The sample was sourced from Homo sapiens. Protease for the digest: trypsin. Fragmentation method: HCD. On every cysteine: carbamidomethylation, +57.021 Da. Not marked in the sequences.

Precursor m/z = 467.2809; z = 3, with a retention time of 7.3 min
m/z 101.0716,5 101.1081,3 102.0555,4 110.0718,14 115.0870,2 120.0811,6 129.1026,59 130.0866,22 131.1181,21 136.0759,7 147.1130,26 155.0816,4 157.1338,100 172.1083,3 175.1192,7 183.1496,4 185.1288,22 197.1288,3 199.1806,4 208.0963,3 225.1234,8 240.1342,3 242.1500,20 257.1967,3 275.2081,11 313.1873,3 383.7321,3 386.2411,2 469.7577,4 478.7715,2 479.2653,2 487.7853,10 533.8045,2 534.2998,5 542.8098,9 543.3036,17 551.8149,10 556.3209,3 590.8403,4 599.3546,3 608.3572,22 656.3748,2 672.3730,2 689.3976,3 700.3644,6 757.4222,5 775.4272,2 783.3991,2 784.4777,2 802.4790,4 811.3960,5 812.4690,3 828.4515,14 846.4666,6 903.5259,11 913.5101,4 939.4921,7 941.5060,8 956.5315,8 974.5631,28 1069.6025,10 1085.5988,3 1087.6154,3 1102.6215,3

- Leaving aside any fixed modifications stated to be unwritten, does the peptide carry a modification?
  None to report.

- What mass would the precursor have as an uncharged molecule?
  The value is 1398.821 Da, the product of (m/z − 1.00728) and 3.

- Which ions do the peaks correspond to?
  y1+ at 147.1130 | y2+ at 275.2081 | y5+ at 689.3976 | y6+ at 802.4790 | y7+ at 903.5259 | y8+ at 974.5631 | y8++ at 487.7853 | y9+ at 1102.6215 | y9++ at 551.8149 | y10++ at 608.3572 | b2+ at 185.1288 | y1-H2O+ at 129.1026 | y1-NH3+ at 130.0866 | y2-H2O+ at 257.1967 | y3-H2O+ at 386.2411 | y5-NH3+ at 672.3730 | y9-NH3+ at 1085.5988 | y9-H2O++ at 542.8098 | y9-NH3++ at 543.3036 | y10-H2O++ at 599.3546 | a2+ at 157.1338 | int. LQ at 242.1500 | int. LQA at 313.1873 | Q immonium at 101.0716 | K immonium at 101.1081 | E immonium at 102.0555

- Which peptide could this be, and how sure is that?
  AILQATLREEKK
Conf.: confident

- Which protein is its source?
  Aminoacyl tRNA synthase complex-interacting multifunctional protein 1 (AIMP1, Q12904), residues 36 to 47.

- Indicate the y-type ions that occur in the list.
  y1, y2, y5, y6, y7, y8, y9 and y10.